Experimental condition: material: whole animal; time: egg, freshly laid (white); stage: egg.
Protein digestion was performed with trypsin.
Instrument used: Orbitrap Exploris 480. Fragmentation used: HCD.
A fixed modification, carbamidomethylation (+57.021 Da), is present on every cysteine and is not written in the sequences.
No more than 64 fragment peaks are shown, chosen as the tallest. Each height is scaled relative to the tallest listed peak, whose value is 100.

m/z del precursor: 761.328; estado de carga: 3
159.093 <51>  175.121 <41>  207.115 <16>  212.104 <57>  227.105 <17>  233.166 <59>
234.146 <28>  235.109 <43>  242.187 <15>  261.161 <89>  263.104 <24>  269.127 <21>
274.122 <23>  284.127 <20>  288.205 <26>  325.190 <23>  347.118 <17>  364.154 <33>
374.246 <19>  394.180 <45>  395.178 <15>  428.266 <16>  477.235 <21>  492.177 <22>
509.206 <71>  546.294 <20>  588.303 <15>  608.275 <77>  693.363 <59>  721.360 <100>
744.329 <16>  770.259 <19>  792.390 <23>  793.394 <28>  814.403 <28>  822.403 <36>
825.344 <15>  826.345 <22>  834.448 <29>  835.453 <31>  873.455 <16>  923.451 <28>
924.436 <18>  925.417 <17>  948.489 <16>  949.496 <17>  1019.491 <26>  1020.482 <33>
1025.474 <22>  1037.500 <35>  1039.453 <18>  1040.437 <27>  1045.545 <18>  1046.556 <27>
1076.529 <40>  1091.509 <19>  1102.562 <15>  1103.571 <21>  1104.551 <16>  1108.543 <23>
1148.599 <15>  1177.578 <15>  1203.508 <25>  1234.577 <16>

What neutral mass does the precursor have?
2280.962 Da, found by subtracting 1.00728 from the m/z and multiplying the difference by 3.

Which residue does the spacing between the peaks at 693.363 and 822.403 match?
The gap comes to 129.040. The residue that fits is glutamate (E), residue mass 129.043.

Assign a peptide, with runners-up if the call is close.
FDNDYDFEQANTEFEELR [0.99]

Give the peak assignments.
175.12 y1; 235.11 a2; 263.10 b2; 288.21 y2; 492.18 b4; 546.29 y4; 693.36 y5; 822.40 y6; 923.45 y7; 1019.49 y8-H2O; 1020.48 y8-NH3; 1037.50 y8; 1091.51 y9-NH3; 1108.54 y9
Probably mixed in: KIWCFGPEGTGPNILVDCSK [z=3] - 234.15 y2; 242.19 b2; 394.18 y3; 428.27 b3; 509.21 y4; 588.30 b4; 608.28 y5; 721.36 y6; 792.39 b6; 834.45 y7; 948.49 y8; 1045.55 y9; 1102.56 y10